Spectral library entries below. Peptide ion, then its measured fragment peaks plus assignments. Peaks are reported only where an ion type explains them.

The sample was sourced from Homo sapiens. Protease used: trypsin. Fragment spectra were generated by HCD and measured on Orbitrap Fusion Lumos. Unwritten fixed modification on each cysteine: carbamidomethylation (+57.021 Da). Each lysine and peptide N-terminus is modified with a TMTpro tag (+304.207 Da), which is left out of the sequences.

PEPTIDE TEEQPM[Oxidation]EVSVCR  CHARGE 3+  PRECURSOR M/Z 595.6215
(175.119) 0.17 "y1+"
(241.082) 0.12 "int. EE-H2O"
(245.095) 0.30 "int. PM[Oxidation]"
(259.092) 0.04 "int. EE"
(277.085) 0.06 "int. M[Oxidation]E"
(305.214) 0.08 "tag ion"
(318.123) 0.22 "y2-NH3+"
(335.150) 0.13 "y2+"
(374.138) 0.22 "int. PM[Oxidation]E"
(378.267) 0.03 "a1+"
(406.262) 0.39 "b1+"
(434.218) 0.12 "y3+"
(465.229) 0.20 "y8-CH4SO++"
(473.206) 0.06 "int. PM[Oxidation]EV"
(497.228) 0.41 "y8++"
(504.224) 0.05 "y4-NH3+"
(507.310) 0.09 "a2+"
(517.294) 0.06 "b2-H2O+"
(521.250) 0.88 "y4+"
(535.305) 0.90 "b2+"
(620.318) 0.60 "y5+"
(636.353) 0.23 "a3+"
(646.337) 0.06 "b3-H2O+"
(664.348) 1.00 "b3+"
(731.350) 0.15 "y6-H2O+"
(749.361) 0.81 "y6+"
(764.411) 0.28 "a4+"
(774.395) 0.09 "b4-H2O+"
(775.383) 0.07 "b4-NH3+"
(792.406) 0.94 "b4+"
(832.398) 0.44 "y7-CH4SO+"
(878.385) 0.03 "y7-H2O+"
(896.396) 0.21 "y7+"
(929.450) 0.75 "y8-CH4SO+"
(993.448) 0.19 "y8+"
Confidence in the match: confident

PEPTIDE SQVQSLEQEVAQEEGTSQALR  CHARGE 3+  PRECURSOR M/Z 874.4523
(173.128) 0.11 "int. SL-CO"
(175.119) 0.32 "y1+"
(200.103) 0.07 "int. AQ"
(201.123) 0.09 "int. SL"
(230.113) 0.07 "int. EQ-CO"
(240.098) 0.33 "int. EQ-H2O"
(243.134) 0.07 "int. LE"
(258.108) 0.37 "int. EQ"
(288.203) 0.12 "y2+"
(330.166) 0.07 "int. SLE"
(357.177) 0.07 "int. QEV"
(359.240) 0.15 "y3+"
(369.140) 0.13 "int. EQE-H2O"
(387.151) 0.14 "int. EQE"
(392.246) 0.09 "b1+"
(458.224) 0.08 "int. QSLE"
(487.298) 0.12 "y4+"
(520.305) 0.50 "b2+"
(574.330) 0.22 "y5+"
(591.379) 0.08 "a3+"
(619.374) 0.65 "b3+"
(675.378) 0.13 "y6+"
(732.399) 0.63 "y7+"
(747.432) 0.80 "b4+"
(816.454) 0.39 "b5-H2O+"
(834.464) 0.57 "b5+"
(861.442) 0.60 "y8+"
(919.553) 0.08 "a6+"
(929.537) 0.17 "b6-H2O+"
(947.548) 0.48 "b6+"
(972.473) 0.08 "y9-H2O+"
(990.484) 0.61 "y9+"
(1076.590) 0.68 "b7+"
(1100.532) 0.10 "y10-H2O+"
(1101.521) 0.19 "y10-NH3+"
(1118.542) 0.55 "y10+"
(1171.569) 0.08 "y11-H2O+"
(1172.562) 0.10 "y11-NH3+"
(1189.579) 1.00 "y11+"
(1204.648) 0.13 "b8+"
(1288.648) 0.34 "y12+"
(1333.690) 0.18 "b9+"
(1417.689) 0.17 "y13+"
(1432.759) 0.09 "b10+"
(1433.763) 0.10 "b10+ isotope"
(1503.798) 0.06 "b11+"
(1545.749) 0.07 "y14+"
(1546.751) 0.10 "y14+ isotope"
Confidence in the match: confident